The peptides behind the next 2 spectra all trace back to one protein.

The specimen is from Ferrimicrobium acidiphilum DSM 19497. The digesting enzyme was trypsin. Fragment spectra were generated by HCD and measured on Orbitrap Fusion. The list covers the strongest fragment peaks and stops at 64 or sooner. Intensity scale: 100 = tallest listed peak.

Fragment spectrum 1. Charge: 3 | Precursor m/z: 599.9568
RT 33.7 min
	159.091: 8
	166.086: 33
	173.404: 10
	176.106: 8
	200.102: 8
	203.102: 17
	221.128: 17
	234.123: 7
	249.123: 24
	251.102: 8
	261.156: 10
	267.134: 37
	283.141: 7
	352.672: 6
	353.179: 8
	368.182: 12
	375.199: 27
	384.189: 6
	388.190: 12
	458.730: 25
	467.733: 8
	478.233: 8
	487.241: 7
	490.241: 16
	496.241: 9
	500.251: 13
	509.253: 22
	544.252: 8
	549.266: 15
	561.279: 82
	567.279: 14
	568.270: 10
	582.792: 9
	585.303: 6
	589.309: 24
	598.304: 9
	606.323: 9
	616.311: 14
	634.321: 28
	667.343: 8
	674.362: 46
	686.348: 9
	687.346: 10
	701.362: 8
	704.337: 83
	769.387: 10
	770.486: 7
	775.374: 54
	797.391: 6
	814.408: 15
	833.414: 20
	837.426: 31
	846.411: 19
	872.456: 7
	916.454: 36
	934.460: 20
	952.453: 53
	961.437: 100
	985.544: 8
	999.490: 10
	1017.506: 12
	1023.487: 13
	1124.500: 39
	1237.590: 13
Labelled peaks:
| m/z | ion |
|---|---|
| 261.156 | y2 |
| 375.199 | y3 |
| 561.279 | y4 |
| 674.362 | y5 |
| 837.426 | y6 |
| 952.453 | y7 |
| 1023.487 | y8 |
| 490.241 | b4 |
| 589.309 | b5 |
| 704.337 | b6 |
| 352.672 | b6++ |
| 775.374 | b7 |
| 388.190 | b7++ |
| 846.411 | b8 |
| 961.437 | b9 |
| 1124.500 | b10 |
| 1237.590 | b11 |
| 544.252 | y4-NH3 |
| 159.091 | Imm-W |
Match: RFEGVDAADYLWNNK - firm

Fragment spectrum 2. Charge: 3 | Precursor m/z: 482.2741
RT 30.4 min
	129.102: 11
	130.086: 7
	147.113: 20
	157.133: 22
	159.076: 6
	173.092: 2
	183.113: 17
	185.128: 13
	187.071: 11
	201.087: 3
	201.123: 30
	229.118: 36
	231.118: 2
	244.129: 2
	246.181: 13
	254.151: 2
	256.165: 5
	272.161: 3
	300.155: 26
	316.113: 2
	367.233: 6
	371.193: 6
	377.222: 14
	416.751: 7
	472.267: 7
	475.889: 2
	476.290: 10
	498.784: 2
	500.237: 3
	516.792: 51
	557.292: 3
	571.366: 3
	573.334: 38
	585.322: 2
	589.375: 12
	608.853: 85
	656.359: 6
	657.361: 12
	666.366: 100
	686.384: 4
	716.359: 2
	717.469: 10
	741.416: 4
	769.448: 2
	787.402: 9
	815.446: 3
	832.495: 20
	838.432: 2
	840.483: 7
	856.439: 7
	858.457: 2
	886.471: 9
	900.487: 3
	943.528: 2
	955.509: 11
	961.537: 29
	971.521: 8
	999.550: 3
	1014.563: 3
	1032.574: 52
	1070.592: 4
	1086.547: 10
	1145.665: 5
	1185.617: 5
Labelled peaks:
| m/z | ion |
|---|---|
| 147.113 | y1 |
| 246.181 | y2 |
| 377.222 | y3 |
| 476.290 | y4 |
| 589.375 | y5 |
| 717.469 | y6 |
| 832.495 | y7 |
| 416.751 | y7++ |
| 961.537 | y8 |
| 1032.574 | y9 |
| 516.792 | y9++ |
| 1145.665 | y10 |
| 573.334 | y10++ |
| 608.853 | y11++ |
| 666.366 | y12++ |
| 229.118 | b2 |
| 300.155 | b3 |
| 856.439 | b8 |
| 129.102 | y1-H2O |
| 130.086 | y1-NH3 |
| 943.528 | y8-H2O |
| 472.267 | y8-H2O++ |
| 1014.563 | y9-H2O |
| 657.361 | y12-H2O++ |
| 838.432 | b8-H2O |
| 201.123 | a2 |
| 272.161 | a3 |
| 157.133 | internal-AL-CO |
| 159.076 | internal-DA-CO |
| 173.092 | internal-AE-CO |
| 185.128 | internal-AL |
| 187.071 | internal-DA |
| 201.087 | internal-AE |
| 231.118 | internal-VM |
| 244.129 | internal-DK |
| 256.165 | internal-ALA |
| 316.113 | internal-AED |
| 371.193 | internal-DALA |
Match: LDALAEDKLVMVK - firm

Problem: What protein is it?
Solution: fructose-bisphosphate aldolase (fda1, A0A0D8FXD3).

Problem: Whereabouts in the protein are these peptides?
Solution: RFEGVDAADYLWNNK (81-95), LDALAEDKLVMVK (201-213).

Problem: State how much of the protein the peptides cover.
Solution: 28 of 295 amino acid residues (9%).